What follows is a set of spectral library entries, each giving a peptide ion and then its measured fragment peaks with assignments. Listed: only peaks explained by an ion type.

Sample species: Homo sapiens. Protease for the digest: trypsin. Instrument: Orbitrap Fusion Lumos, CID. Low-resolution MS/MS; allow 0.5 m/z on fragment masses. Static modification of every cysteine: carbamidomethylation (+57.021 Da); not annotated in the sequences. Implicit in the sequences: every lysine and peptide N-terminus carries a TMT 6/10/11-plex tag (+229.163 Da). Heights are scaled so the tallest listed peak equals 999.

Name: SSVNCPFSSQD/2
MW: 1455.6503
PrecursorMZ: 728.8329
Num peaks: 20
244.15 62 y2-H2O
262.12 78 y2
332.12 54 y3-NH3
349.18 119 y3
376.29 123 a2
436.20 166 y4
503.35 257 b3
589.38 144 a4
617.42 246 b4
662.39 191 y6-H2O
680.31 730 y6
720.06 280 precursor-H2O++
777.39 999 b5
778.20 66 b5 isotope
840.43 228 y7
954.43 201 y8
1021.54 614 b7
1108.58 391 b8
1109.47 23 b8 isotope
1195.61 248 b9
Probability correct: 99%

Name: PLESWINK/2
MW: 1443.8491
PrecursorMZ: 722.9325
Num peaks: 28
376.26 270 y1
412.34 191 a2
440.36 268 b2
473.31 67 y2-NH3
490.35 467 y2
541.44 113 a3
569.40 942 b3
603.41 426 y3
604.30 32 y3 isotope
656.41 328 b4
657.24 29 b4 isotope
714.14 653 precursor-H2O++
772.50 24 y4-NH3
789.51 401 y4
814.53 121 a5
824.46 107 b5-H2O
842.52 425 b5
843.43 32 b5 isotope
858.55 32 y5-H2O
876.63 999 y5
955.64 425 b6
956.67 20 b6 isotope
1005.62 449 y6
1006.53 35 y6 isotope
1041.63 26 a7
1069.63 235 b7
1070.58 84 b7 isotope
1118.65 154 y7
Probability correct: 99%

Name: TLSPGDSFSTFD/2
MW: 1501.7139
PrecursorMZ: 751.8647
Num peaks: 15
281.18 157 y2
444.32 247 b2
469.22 173 y4
531.38 999 b3
685.43 570 b5
703.33 170 y6
742.85 332 precursor-H2O++
800.54 252 b6
887.54 141 b7
972.38 881 y9
1034.53 371 b8
1059.55 300 y10
1121.64 163 b9
1204.62 129 b10-H2O
1222.63 390 b10
Probability correct: 99%

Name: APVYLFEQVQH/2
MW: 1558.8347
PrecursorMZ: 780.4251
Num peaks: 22
267.16 107 y2-NH3
284.16 59 y2
301.21 132 b1
383.27 66 y3
494.28 57 y4-NH3
497.40 97 b3
511.36 61 y4
532.50 74 y8++
640.42 81 y5
642.40 66 b4-H2O
660.44 415 b4
771.69 543 precursor-H2O++
773.59 315 b5
900.54 84 y7
920.60 392 b6
1049.66 405 b7
1063.62 94 y8
1177.68 494 b8
1259.73 407 y10
1276.76 854 b9
1404.80 999 b10
1405.77 164 b10 isotope
Probability correct: 99%